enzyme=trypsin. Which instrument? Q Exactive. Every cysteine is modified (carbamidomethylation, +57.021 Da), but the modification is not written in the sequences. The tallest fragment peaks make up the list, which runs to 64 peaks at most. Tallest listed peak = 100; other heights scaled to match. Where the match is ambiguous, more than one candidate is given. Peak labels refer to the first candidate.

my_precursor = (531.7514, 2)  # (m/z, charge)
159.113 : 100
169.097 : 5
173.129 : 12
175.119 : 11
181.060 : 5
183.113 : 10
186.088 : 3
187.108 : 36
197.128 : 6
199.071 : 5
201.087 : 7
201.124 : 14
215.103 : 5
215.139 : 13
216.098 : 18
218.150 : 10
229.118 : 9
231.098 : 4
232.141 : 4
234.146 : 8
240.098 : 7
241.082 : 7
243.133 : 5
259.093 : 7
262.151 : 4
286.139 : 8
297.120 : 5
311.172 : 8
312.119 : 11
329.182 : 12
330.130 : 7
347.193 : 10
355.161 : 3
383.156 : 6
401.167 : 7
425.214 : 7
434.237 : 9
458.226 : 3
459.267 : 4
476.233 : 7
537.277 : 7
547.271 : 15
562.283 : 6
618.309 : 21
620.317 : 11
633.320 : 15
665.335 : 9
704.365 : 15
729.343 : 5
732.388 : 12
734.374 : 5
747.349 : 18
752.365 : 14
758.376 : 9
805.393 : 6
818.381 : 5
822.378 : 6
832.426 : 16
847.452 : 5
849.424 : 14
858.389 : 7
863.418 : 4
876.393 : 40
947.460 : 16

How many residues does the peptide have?
It contains 10 residues.

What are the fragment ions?
| m/z | ion |
|---|---|
| 218.150 | y2 +AK |
| 347.193 | y3 +E |
| 476.233 | y4 +E |
| 547.271 | y5 +A |
| 618.309 | y6 +A |
| 747.349 | y7 +E |
| 876.393 | y8 +E |
| 187.108 | b2 +SV |
| 201.124 | y2-NH3 |
| 329.182 | y3-H2O |
| 458.226 | y4-H2O |
| 729.343 | y7-H2O |
| 858.389 | y8-H2O |
| 169.097 | b2-H2O |
| 159.113 | a2 |
| 201.087 | EA internal |
| 229.118 | VE internal |
| 231.098 | EE-CO internal |
| 241.082 | EE-H2O internal |
| 259.093 | EE internal |
| 312.119 | EEA-H2O internal |
| 330.130 | EEA internal |
| 401.167 | EEAA internal |

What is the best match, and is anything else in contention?
* SVEEAAEEAK, probability 0.99

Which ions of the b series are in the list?
b2.

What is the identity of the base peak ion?
The m/z 159.113 peak is a2, meaning the first 2 residues (SV), charge 1+, minus CO.